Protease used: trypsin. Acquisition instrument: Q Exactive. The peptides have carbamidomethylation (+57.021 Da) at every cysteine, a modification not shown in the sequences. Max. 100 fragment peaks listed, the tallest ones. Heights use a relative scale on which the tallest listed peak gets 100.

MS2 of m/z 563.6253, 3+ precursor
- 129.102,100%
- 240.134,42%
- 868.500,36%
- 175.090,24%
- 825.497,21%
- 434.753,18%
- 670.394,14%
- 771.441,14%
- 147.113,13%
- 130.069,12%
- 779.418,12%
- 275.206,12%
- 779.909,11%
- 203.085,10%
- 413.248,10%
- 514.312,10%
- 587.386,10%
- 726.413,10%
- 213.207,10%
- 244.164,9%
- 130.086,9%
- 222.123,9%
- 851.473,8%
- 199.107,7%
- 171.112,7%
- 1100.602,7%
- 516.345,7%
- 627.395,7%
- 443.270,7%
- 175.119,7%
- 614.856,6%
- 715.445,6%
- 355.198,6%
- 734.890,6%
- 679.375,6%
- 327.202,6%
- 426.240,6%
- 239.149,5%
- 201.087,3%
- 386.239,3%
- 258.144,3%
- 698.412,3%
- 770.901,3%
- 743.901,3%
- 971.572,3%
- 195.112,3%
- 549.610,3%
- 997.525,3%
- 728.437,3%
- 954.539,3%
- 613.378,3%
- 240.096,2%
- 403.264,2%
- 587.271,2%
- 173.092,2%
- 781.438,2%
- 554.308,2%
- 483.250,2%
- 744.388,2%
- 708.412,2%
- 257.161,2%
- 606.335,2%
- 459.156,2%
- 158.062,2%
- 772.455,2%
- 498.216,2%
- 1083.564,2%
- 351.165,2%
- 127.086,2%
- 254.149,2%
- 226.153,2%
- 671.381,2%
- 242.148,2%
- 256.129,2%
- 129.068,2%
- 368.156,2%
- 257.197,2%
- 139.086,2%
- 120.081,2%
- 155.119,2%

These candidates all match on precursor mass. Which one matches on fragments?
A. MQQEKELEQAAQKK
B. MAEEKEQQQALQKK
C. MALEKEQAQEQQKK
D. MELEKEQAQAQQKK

Pick B, MAEEKEQQQALQKK. Per candidate, the matched b and y ions number 4 for A, 14 for B, 6 for C and 4 for D.

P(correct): 99%
Peak annotations: 147.113 y1, 275.206 y2, 403.264 y3, 516.345 y4, 587.386 y5, 715.445 y6, 971.572 y8, 1100.602 y9, 614.856 y10²⁺, 679.375 y11²⁺, 743.901 y12²⁺, 779.418 y13²⁺, 203.085 b2, 587.271 b10²⁺, 129.102 y1-H2O, 130.086 y1-NH3, 257.197 y2-H2O, 386.239 y3-NH3, 698.412 y6-NH3, 954.539 y8-NH3, 1083.564 y9-NH3, 606.335 y10-NH3²⁺, 734.890 y12-H2O²⁺, 770.901 y13-NH3²⁺, 175.090 a2